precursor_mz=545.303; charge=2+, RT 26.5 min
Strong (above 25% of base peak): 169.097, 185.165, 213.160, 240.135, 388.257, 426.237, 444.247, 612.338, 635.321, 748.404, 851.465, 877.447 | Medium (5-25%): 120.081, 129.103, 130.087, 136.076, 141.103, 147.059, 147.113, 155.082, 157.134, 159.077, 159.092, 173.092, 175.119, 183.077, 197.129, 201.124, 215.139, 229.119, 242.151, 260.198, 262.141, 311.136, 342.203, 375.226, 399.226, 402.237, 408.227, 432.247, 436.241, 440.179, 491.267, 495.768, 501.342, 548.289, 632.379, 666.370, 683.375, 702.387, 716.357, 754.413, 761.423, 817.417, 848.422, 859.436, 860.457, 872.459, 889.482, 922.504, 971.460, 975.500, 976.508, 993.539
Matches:
- LVELSGGC(+71.04)IK, 0.75
Neutral mass: 1088.591 Da
Fragment annotation: y8 at 877.447, a2 at 185.165, y6 at 635.321, b2 at 213.160, y7 at 748.404, y1 at 147.113, y9 at 976.508, y5 at 548.289, b3 at 342.203, y1-H2O at 129.103, y8-H2O at 859.436, y2 at 260.198, y1-NH3 at 130.087, y4 at 491.267

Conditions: Sample origin: Homo sapiens. The sample: strain: HEK-293T; material: cells; genotype: Flag-CDK4 overexpression; treatment: anti-Flag immunoprecipitation; time: 48 h after transfection; extract: Flag M2-agarose pull-down, SDS-PAGE. Peptides were generated by digestion with trypsin. Recorded with HCD fragmentation (instrument: Orbitrap Fusion Lumos).